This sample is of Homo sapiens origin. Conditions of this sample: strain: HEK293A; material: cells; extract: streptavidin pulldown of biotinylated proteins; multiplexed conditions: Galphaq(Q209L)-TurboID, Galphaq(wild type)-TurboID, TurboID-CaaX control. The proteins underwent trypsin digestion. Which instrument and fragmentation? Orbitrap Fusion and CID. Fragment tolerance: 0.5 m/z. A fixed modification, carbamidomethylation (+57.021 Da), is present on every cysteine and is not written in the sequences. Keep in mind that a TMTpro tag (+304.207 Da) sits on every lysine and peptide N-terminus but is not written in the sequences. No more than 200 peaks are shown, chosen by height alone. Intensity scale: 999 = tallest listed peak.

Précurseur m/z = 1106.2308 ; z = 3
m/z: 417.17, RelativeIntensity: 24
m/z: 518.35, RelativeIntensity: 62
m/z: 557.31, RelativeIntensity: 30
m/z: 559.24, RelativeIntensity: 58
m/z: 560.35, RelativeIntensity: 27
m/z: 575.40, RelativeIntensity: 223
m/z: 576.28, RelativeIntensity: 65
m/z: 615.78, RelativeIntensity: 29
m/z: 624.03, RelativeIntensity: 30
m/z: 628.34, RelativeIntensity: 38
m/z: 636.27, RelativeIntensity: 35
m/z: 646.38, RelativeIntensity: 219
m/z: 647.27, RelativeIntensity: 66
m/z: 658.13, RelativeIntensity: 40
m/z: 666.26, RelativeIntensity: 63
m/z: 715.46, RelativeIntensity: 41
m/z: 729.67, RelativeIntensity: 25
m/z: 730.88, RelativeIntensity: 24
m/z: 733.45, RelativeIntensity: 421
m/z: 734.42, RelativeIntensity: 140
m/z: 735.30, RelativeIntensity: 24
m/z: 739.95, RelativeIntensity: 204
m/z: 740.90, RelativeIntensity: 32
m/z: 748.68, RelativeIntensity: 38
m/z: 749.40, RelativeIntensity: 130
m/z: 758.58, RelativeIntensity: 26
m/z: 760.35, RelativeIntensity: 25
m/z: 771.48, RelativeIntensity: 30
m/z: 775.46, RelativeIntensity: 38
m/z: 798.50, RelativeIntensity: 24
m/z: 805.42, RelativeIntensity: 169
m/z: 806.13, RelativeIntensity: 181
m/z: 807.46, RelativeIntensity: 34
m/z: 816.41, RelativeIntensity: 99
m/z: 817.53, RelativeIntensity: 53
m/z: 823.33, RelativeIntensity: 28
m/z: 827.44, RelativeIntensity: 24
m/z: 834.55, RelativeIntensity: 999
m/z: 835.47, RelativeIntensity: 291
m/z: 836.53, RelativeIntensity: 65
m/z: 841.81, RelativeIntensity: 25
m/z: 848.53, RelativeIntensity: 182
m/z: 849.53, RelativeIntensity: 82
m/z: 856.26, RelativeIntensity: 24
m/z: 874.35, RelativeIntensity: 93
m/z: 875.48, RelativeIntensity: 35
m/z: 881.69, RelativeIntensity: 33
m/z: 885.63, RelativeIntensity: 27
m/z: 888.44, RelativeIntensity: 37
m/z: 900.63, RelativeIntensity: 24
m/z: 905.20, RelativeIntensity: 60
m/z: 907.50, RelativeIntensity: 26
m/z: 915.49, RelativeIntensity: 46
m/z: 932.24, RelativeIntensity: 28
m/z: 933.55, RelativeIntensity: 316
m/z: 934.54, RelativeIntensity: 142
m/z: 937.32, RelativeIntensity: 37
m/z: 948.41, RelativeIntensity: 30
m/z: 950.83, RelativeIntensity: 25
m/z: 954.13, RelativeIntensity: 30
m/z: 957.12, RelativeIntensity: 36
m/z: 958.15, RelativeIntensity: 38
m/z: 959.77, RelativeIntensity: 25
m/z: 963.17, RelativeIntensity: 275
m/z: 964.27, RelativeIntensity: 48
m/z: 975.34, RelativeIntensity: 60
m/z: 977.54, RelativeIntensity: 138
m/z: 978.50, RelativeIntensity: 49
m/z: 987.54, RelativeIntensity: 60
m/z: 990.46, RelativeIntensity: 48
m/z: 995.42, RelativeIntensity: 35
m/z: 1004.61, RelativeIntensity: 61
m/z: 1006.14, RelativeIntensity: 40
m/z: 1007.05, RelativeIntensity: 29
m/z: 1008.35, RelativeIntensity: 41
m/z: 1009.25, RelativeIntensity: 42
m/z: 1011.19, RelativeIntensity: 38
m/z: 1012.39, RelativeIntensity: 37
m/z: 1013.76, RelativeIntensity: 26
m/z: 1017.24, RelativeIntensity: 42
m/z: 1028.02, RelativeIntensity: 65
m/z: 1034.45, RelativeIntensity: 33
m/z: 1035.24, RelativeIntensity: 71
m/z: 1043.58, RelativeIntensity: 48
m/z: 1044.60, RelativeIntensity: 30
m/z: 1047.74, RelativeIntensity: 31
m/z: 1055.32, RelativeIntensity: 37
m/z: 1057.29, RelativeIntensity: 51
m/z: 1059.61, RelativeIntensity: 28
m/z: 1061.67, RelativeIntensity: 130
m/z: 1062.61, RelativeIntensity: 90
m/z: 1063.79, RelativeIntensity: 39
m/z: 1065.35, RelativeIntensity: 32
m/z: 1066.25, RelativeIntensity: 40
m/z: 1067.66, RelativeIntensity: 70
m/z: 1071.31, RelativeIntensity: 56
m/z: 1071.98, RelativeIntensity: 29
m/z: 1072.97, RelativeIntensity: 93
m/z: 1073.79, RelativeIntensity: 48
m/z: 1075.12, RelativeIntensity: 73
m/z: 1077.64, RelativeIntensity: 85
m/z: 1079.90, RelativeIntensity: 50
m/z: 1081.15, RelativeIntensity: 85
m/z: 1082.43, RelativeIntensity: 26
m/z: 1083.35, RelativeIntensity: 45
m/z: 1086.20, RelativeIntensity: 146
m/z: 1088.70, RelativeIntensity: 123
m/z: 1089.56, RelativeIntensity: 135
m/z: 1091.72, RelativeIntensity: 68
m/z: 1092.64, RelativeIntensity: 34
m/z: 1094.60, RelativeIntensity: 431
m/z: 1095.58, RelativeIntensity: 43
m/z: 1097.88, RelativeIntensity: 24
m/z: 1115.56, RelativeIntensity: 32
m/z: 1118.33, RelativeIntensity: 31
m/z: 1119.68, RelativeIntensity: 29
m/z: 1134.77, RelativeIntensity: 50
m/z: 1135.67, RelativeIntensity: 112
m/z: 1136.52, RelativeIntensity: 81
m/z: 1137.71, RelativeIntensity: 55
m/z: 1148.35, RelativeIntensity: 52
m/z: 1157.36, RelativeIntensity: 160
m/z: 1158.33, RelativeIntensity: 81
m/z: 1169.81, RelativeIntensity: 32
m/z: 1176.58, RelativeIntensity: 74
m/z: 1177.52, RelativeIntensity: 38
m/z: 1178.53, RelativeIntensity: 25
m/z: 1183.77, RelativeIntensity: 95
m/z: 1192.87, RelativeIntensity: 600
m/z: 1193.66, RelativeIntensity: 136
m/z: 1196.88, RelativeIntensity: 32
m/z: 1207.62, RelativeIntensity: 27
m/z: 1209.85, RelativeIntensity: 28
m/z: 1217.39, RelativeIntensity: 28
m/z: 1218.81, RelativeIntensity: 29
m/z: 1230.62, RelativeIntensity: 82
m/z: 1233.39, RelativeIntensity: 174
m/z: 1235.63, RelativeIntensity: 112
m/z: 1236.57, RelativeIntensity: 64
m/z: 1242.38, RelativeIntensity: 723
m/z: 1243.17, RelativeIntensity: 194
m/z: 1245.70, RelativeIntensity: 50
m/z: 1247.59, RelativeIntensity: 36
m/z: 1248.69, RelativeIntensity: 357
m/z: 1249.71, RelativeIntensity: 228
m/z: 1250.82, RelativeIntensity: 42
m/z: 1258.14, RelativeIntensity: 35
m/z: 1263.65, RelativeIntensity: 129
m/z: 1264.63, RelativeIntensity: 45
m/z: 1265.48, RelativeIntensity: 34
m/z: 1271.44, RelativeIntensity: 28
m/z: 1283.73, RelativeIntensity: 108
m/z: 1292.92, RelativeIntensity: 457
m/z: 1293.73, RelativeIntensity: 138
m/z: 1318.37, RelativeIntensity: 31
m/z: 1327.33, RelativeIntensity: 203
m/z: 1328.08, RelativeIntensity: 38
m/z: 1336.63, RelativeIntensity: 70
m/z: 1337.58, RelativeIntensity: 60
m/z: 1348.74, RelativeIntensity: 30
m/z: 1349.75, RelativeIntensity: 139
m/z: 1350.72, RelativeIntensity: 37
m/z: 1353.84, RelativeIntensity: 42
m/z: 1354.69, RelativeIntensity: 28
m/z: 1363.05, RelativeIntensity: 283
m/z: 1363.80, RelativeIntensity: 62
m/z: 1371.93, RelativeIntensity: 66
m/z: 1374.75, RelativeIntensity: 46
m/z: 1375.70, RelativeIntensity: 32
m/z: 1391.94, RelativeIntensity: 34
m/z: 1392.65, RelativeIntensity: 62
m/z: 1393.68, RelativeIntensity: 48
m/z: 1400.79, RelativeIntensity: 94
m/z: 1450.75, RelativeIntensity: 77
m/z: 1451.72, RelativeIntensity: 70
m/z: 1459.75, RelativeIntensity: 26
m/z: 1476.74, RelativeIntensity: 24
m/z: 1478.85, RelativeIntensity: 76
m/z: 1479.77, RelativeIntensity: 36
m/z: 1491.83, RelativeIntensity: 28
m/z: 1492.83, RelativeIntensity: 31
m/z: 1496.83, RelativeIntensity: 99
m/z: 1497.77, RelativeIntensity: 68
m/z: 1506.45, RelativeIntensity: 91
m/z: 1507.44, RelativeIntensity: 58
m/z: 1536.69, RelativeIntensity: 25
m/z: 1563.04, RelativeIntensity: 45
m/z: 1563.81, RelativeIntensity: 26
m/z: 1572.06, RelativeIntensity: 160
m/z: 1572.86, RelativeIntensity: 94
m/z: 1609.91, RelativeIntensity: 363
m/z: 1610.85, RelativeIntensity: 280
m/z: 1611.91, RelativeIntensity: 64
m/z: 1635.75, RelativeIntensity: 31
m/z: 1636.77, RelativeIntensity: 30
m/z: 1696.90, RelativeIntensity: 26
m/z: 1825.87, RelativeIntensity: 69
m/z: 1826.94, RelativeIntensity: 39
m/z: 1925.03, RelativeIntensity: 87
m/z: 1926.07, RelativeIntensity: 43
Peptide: DSEIVEGTITFISEVESDGAVTSAGTEIR (99%)
Share of listed intensity explained: 56%
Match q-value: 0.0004
Protein match: Biorientation of chromosomes in cell division protein 1-like 1 (BOD1L1, Q8NFC6)
Residues: 1670-1698
Species: Homo sapiens
Measured neutral mass: 3315.671 Da
Order not fixed by the main ion series: D1-E3, G7-T8, T26-I28
Ion assignments: [(518.35, "y4"), (575.40, "y5"), (646.38, "y6"), (733.45, "y7"), (834.55, "y8"), (933.55, "y9"), (1004.61, "y10"), (1061.67, "y11"), (1176.58, "y12"), (1263.65, "y13"), (1392.65, "y14"), (1491.83, "y15"), (636.27, "b3"), (749.40, "b4"), (848.53, "b5"), (977.54, "b6"), (1135.67, "b8"), (1248.69, "b9"), (1349.75, "b10"), (1496.83, "b11"), (1609.91, "b12"), (1696.90, "b13"), (1925.03, "b15"), (963.17, "b15 2+"), (1157.36, "b19 2+"), (1192.87, "b20 2+"), (1242.38, "b21 2+"), (1292.92, "b22 2+"), (1572.06, "b28 2+"), (557.31, "y5-H2O"), (628.34, "y6-H2O"), (715.46, "y7-H2O"), (816.41, "y8-H2O"), (915.49, "y9-H2O"), (1043.58, "y11-H2O"), (1245.70, "y13-H2O"), (1230.62, "b9-H2O"), (1478.85, "b11-H2O"), (1183.77, "b20-H2O 2+"), (1233.39, "b21-H2O 2+"), (1283.73, "b22-H2O 2+"), (1327.33, "b23-H2O 2+"), (1506.45, "b27-H2O 2+"), (576.28, "y5 isotope"), (647.27, "y6 isotope"), (734.42, "y7 isotope"), (835.47, "y8 isotope"), (849.53, "b5 isotope"), (934.54, "y9 isotope"), (978.50, "b6 isotope"), (1062.61, "y11 isotope"), (1136.52, "b8 isotope"), (1177.52, "y12 isotope"), (1249.71, "b9 isotope"), (1264.63, "y13 isotope"), (1350.72, "b10 isotope"), (1393.68, "y14 isotope"), (1479.77, "b11-H2O isotope"), (1492.83, "y15 isotope"), (1497.77, "b11 isotope"), (1610.85, "b12 isotope"), (1926.07, "b15 isotope")]